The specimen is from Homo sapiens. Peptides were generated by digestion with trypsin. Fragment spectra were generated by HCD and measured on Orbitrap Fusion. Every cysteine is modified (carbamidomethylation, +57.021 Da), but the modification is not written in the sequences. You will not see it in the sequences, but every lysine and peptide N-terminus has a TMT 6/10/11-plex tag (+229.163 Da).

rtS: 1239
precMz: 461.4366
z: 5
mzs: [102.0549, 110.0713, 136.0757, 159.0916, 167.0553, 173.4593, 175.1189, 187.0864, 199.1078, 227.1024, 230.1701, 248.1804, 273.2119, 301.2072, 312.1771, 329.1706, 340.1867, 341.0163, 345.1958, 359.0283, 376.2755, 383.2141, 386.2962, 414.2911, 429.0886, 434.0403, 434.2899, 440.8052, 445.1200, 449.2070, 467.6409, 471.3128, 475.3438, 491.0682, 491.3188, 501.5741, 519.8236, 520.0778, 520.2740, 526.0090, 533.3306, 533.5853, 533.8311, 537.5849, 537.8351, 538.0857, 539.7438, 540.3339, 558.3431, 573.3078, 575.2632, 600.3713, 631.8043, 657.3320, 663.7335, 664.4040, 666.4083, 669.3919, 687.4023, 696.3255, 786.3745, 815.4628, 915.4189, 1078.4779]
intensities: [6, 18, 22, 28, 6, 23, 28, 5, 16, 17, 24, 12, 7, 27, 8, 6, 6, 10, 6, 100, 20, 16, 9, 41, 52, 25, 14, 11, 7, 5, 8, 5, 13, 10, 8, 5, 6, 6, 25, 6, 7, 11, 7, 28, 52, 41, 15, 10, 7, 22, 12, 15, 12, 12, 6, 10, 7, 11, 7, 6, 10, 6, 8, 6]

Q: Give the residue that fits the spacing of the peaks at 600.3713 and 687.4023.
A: Peak-to-peak difference 87.0310; matches serine (S), residue mass 87.0320.

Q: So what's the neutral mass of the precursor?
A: It comes to 2302.147 Da, via (m/z − 1.00728) × 5.

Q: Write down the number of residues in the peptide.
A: Number of residues: 17.

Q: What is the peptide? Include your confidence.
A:
1) AIWSQPELAYEEHHAHR: very high

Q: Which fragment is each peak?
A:
b2 414.2911
W immonium 159.0916
y1 175.1189
b1 301.2072
y4 520.2740
cleaved tag 230.1701
Y immonium 136.0757
H immonium 110.0713
y3 383.2141
y8^2+ 539.7438
b3 600.3713
y10^2+ 631.8043
y5 657.3320
y9^2+ 575.2632
b4-18 669.3919
y6 786.3745
a2 386.2962
y7 915.4189
y2 312.1771
b4 687.4023
a1 273.2119
y5^2+ 329.1706
b5 815.4628
internal PEL 340.1867
y8 1078.4779
E immonium 102.0549
y11^2+ 696.3255
y7-18^2+ 449.2070

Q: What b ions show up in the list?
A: b1, b2, b3, b4 and b5.

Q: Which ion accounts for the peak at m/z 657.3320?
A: m/z 657.3320 corresponds to y5, i.e. the last 5 residues (HHAHR), charge 1+.

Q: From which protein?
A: Xaa-Arg dipeptidase (PM20D2, Q8IYS1), residues 44 to 60.